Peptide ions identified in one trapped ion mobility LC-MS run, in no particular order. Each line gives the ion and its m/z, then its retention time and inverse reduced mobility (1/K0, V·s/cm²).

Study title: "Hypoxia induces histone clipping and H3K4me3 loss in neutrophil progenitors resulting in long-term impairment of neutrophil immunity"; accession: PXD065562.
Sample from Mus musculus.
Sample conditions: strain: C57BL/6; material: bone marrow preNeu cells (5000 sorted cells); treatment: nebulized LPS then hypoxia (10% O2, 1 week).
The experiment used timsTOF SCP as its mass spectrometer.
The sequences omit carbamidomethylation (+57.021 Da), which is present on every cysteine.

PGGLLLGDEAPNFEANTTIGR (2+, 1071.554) RT 25.2 min; 1/K0 = 1.260